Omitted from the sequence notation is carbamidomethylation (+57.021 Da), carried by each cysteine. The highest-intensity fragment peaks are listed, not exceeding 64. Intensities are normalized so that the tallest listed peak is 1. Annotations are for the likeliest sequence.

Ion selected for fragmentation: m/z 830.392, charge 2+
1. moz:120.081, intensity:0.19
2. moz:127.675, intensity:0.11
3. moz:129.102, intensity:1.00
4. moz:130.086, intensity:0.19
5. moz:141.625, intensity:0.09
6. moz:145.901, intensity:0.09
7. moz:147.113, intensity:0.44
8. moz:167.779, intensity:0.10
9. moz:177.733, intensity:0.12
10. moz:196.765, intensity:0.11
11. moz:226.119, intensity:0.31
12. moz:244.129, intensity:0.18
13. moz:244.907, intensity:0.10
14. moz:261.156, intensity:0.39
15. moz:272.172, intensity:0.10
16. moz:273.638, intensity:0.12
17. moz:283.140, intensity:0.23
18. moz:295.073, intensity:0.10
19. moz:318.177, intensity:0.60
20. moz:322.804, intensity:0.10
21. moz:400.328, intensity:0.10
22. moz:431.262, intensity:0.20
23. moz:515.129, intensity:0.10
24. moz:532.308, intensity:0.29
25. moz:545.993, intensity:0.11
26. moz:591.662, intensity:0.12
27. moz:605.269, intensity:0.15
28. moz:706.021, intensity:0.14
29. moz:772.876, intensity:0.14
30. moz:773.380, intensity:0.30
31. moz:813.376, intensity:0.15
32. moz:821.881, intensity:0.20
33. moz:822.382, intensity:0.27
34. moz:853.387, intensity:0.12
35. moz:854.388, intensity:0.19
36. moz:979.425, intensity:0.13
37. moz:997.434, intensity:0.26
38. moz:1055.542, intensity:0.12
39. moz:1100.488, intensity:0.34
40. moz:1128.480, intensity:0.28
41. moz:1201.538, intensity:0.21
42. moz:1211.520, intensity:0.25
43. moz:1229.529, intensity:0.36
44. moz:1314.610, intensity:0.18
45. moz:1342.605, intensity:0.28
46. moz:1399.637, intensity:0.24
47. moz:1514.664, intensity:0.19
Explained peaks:
mz,ion
120.081,imm(F)
129.102,y1-H2O
130.086,y1-NH3
147.113,y1
244.129,y2-NH3
261.156,y2
318.177,y3
431.262,y4
532.308,y5
605.269,b5
772.876,y14++
821.881,parent-NH3++
822.382,parent-NH3++ isotope
853.387,b7
979.425,b9-H2O
997.434,b9
1100.488,a10
1128.480,b10
1201.538,a11
1211.520,b11-H2O
1229.529,b11
1314.610,a12
1342.605,b12
1399.637,b13
Rank 1: DREGFFTSGMTLGNK
Probability: 99%
Elemental formula: C71H110N20O24S | Intensity explained: 68% | Cleavages seen: 9 of 14 | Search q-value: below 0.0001 | Order taken from the database: R2-F5, F6-T7, S8-G9

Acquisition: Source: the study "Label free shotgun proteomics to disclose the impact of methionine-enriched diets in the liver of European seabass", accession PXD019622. Sample origin: Dicentrarchus labrax. Experimental condition: material: liver; time: 85 days of feeding. Digested with trypsin. Tandem mass spectra were obtained on Q Exactive.